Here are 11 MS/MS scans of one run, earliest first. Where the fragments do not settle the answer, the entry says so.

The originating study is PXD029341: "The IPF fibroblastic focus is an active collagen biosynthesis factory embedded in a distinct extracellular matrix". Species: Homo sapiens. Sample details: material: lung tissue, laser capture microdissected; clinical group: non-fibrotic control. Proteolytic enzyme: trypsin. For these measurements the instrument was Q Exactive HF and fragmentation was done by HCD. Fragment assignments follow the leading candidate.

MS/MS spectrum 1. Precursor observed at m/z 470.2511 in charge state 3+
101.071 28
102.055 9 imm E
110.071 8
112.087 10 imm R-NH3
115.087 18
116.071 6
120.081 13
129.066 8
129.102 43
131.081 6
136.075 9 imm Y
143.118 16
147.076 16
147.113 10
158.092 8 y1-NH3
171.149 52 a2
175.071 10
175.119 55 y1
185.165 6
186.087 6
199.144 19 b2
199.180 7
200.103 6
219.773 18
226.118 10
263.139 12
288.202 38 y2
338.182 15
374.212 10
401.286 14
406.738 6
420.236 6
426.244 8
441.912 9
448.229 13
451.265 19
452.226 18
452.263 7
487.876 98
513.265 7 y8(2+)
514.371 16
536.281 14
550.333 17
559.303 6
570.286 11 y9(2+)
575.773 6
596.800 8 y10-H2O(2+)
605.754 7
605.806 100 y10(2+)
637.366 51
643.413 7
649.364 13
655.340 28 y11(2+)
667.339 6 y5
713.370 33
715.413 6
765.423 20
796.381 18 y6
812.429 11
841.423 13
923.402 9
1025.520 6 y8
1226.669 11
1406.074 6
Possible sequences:
* VVANSK[Methyl]ESYELR	85%
Modifications: methylation on K6 | Elemental formula: C61H101N17O21 | From protein: Large ribosomal subunit protein eL22 (RPL22, P35268) | Position in protein: 102-113

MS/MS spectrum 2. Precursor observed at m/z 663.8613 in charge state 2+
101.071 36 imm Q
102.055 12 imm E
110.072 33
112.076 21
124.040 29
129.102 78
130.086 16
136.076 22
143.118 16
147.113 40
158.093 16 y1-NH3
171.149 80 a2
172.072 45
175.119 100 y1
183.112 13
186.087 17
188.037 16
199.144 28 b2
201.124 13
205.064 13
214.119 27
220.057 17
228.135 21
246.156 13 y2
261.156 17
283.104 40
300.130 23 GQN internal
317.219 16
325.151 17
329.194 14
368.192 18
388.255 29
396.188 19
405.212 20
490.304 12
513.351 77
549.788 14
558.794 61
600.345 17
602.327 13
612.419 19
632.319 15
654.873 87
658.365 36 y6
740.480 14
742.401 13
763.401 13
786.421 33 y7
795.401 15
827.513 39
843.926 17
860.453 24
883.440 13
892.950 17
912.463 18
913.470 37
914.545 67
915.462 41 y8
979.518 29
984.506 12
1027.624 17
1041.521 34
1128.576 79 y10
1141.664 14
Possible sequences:
* VVGK[Formyl]EQGQNLAR	90%
Modifications: formylation on K4 | Elemental formula: C55H95N19O19

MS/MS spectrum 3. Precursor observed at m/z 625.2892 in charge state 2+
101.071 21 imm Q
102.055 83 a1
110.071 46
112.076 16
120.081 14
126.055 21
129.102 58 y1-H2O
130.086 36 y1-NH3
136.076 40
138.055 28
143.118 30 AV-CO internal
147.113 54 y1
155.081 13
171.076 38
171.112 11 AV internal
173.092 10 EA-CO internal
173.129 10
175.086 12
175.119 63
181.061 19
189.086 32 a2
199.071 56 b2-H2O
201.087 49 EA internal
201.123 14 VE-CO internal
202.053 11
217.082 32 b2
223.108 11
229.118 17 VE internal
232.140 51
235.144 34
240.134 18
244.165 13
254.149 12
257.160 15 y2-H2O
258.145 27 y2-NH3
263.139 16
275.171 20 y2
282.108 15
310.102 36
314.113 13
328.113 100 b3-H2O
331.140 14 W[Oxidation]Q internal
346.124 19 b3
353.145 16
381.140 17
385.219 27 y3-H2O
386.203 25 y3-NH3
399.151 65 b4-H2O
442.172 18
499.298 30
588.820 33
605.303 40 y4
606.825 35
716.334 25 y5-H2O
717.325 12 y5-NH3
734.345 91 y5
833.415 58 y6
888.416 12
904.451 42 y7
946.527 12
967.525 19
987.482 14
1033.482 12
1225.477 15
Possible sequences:
* ESEAVEW[Oxidation]QQK	75%

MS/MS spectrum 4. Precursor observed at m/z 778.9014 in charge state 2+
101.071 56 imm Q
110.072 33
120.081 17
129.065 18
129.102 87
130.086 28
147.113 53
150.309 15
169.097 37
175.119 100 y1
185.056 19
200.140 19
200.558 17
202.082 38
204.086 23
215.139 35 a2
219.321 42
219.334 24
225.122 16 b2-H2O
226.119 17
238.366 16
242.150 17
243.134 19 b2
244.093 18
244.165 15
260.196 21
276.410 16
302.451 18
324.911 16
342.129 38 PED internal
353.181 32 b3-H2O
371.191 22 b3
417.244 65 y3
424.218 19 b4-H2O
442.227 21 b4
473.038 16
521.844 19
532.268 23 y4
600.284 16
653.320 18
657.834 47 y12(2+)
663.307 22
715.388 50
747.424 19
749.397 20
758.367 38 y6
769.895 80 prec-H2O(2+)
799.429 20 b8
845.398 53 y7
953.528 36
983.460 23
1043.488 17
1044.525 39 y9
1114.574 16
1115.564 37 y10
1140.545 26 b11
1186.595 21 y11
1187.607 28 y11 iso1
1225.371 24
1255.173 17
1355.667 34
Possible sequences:
* ELQAAGK[Methyl]SPEDLER	90%
Modifications: methylation on K7 | Elemental formula: C65H109N19O25 | From protein: Glucose-6-phosphate isomerase (GPI, P06744) | Position in protein: 448-461

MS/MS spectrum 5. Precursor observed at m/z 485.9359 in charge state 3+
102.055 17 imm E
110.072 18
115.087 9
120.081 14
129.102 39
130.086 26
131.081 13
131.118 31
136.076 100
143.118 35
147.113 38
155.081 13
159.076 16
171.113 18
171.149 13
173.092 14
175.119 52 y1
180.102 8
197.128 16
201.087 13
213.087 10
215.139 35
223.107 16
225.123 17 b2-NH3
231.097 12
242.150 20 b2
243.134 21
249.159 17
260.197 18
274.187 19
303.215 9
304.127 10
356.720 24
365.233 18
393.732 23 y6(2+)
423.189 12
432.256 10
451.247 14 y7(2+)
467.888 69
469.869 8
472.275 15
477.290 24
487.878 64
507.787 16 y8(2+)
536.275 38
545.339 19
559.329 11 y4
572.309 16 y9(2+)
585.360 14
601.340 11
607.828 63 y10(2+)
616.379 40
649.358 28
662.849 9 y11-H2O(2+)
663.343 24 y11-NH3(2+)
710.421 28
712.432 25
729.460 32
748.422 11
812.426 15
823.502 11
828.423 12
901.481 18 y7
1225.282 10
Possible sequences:
* LQAEIDNIK[Methyl]NQR	85%
Modifications: methylation on K9 | Elemental formula: C61H106N20O21 | From protein: Keratin, type II cytoskeletal 7 (KRT7, P08729) | Position in protein: 318-329

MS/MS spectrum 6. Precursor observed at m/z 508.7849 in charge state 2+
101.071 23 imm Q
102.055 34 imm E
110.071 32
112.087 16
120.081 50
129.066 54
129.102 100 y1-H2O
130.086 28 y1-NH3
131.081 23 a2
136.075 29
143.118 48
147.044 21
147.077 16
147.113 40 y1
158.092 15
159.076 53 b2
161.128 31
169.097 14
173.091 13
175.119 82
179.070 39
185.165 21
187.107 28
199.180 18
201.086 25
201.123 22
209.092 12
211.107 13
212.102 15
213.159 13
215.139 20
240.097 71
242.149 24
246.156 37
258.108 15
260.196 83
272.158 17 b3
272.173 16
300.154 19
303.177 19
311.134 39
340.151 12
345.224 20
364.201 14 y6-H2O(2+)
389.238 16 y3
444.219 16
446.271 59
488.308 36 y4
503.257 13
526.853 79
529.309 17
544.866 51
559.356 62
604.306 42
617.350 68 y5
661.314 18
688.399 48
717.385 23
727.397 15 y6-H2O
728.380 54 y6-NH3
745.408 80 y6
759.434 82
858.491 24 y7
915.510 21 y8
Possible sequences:
* TGLQEVE[Methyl]VK	30%
* TGLQEVEVK[Methyl]	20%

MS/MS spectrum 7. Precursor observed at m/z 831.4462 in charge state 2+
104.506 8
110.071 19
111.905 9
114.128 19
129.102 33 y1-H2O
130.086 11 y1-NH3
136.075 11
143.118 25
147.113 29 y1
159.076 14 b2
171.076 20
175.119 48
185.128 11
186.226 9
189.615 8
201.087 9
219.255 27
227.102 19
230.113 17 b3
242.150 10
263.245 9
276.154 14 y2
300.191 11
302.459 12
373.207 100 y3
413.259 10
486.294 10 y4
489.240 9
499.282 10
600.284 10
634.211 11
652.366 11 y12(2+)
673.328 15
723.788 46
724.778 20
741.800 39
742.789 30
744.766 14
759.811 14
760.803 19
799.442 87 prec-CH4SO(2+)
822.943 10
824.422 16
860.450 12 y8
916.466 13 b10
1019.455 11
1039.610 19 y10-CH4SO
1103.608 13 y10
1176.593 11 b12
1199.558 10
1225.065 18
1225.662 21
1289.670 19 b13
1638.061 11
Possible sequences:
* SAAETVTK[Methyl]GGIM[Oxidation]LPEK	90%
Modifications: methylation on K8 and oxidation on M12 | Elemental formula: C71H124N18O25S | From protein: 10 kDa heat shock protein, mitochondrial (HSPE1, P61604) | Position in protein: 21-36

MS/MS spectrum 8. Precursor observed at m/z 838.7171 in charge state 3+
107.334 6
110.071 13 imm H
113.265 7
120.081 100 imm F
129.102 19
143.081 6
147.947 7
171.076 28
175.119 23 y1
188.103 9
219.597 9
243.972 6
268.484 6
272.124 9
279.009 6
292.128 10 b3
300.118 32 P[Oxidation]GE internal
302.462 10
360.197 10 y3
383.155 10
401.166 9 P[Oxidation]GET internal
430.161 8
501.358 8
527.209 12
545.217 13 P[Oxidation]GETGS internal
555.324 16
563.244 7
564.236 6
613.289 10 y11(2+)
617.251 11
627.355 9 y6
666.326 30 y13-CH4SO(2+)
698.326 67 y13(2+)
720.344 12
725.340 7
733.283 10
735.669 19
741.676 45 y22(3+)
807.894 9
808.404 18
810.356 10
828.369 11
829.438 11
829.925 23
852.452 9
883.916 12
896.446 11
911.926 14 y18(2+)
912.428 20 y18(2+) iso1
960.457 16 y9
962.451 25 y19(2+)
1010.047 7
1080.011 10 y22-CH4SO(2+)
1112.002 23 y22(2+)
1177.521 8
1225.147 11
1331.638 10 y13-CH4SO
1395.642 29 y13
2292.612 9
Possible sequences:
* SGFP[Oxidation]GETGSP[Oxidation]GIP[Oxidation]GHQGEM[Oxidation]GPLGQR	40%

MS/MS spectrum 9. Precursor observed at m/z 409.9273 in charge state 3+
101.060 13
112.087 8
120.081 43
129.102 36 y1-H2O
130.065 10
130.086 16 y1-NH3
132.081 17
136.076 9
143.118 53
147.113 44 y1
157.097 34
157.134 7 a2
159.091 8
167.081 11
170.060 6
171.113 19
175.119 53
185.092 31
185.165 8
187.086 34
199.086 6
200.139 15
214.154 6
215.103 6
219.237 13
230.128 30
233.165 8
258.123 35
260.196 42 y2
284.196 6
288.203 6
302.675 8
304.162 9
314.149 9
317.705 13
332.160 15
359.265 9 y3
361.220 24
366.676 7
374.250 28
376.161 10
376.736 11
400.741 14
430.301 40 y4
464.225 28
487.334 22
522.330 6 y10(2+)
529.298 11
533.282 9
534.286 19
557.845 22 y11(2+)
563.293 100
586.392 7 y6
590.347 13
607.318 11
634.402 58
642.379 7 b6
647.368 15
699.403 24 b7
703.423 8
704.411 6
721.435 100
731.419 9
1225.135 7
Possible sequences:
* LAK[Methyl]LSDGVAVLK	75%
* LAKLSD[Methyl]GVAVLK	10%
From protein: 60 kDa heat shock protein, mitochondrial (HSPD1, P10809) | Position in protein: 394-405

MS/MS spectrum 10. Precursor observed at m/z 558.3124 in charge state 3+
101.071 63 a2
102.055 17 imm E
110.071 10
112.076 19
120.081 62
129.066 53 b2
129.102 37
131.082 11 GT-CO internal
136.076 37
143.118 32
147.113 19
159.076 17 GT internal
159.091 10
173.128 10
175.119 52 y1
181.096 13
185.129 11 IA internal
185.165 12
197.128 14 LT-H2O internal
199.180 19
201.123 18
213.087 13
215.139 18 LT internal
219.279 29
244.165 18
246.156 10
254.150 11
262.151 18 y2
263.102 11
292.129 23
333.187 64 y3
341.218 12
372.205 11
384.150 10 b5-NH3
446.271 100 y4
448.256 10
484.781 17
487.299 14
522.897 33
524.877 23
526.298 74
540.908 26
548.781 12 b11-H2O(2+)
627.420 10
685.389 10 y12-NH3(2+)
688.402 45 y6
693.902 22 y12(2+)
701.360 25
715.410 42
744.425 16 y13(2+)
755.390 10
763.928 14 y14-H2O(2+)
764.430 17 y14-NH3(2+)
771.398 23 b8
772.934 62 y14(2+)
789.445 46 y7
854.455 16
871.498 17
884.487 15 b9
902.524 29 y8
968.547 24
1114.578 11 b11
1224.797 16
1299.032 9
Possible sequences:
* GAGTNEK[Methyl]VLTEIIASR	75%
* GAGTNE[Methyl]KVLTEIIASR	15%
From protein: Annexin A5 (ANXA5, P08758) | Position in protein: 102-117

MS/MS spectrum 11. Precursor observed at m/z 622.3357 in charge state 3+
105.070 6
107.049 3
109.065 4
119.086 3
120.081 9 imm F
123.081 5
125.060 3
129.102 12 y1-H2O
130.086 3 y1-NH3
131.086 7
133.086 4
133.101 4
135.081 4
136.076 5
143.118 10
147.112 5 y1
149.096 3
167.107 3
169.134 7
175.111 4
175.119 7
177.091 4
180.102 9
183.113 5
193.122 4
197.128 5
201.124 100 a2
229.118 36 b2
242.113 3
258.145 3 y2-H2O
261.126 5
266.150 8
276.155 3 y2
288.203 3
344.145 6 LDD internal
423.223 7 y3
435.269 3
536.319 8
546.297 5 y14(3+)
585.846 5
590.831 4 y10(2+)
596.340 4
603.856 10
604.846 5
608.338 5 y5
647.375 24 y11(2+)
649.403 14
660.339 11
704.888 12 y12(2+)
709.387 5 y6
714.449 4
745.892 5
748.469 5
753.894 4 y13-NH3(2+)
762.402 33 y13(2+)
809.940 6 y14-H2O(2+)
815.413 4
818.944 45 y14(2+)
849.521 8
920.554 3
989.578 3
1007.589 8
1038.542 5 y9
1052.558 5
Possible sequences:
* DLLDDLK[Methyl]SELTGKFEK	70%
* DLLDDLKSE[Methyl]LTGKFEK	15%
From protein: Annexin A5 (ANXA5, P08758) | Position in protein: 64-79